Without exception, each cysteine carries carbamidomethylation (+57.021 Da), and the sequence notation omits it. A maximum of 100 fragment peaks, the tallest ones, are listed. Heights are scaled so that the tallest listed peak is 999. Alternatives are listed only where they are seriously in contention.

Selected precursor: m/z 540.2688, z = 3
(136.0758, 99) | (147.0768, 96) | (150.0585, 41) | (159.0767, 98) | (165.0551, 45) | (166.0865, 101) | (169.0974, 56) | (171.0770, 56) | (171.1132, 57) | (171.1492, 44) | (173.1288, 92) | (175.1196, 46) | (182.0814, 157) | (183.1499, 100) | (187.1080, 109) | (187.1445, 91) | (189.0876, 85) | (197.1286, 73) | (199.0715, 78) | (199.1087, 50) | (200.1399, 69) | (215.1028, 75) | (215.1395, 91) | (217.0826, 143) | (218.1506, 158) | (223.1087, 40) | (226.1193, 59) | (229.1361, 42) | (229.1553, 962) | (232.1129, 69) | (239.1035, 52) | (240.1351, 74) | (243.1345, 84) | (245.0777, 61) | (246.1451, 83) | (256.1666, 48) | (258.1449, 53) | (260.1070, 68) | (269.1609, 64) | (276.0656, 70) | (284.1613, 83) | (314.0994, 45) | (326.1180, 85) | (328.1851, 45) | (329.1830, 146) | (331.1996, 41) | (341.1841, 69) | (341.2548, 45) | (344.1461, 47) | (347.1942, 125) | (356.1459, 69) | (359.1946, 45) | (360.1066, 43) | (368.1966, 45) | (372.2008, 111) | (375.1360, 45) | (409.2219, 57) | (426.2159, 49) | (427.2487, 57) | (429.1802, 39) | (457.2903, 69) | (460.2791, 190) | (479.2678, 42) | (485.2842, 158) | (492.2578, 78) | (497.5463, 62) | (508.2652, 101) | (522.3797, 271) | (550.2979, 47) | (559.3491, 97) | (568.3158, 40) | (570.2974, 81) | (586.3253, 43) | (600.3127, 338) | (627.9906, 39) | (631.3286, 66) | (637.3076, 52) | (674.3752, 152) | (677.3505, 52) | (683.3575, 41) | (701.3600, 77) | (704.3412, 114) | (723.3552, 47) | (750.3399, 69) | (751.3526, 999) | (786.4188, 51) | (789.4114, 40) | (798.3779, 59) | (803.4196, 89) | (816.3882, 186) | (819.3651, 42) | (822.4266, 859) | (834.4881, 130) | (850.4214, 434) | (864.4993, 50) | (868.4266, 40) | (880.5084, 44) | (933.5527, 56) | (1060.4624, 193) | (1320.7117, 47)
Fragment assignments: 218.15 -> y2 | 347.19 -> y3 | 460.28 -> y4 | 559.35 -> y5 | 674.38 -> y6 | 803.42 -> y7 | 372.20 -> b3 | 485.28 -> b4 | 600.31 -> b5 | 701.36 -> b6 | 816.39 -> b7 | 1060.46 -> b9 | 200.14 -> y2-H2O | 329.18 -> y3-H2O | 798.38 -> b7-H2O | 457.29 -> a4
Best hit: SRQIDTDEDVIEAK
Match probability: 0.99
Formula: C66H111N19O28
Error: -0.0 ppm
Intensity explained: 20%
From protein: Nucleoporin Nup54 alpha-helical domain-containing protein (npp-1, Q9U3B9)
Residues: 542-555
Precursor neutral mass: 1617.785 Da
Termini: one end was not made by the enzyme
Order taken from the database: S1-Q3, A13-K14

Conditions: Sampled organism(s): Caenorhabditis elegans. Sample details: strain: syp-4::ha(ie29); gfp::cosa-1(meIs8); genotype: HA-tagged SYP-4, GFP-tagged COSA-1; material: meiotic nuclei from germline; time: young adult (48 hours after L1); medium: peptone-enriched nematode growth medium with E. coli OP50; treatment: bait: anti-HA antibody (SYP-4::HA); extract: anti-HA immunoprecipitation, in-gel digestion. Digested with chymotrypsin.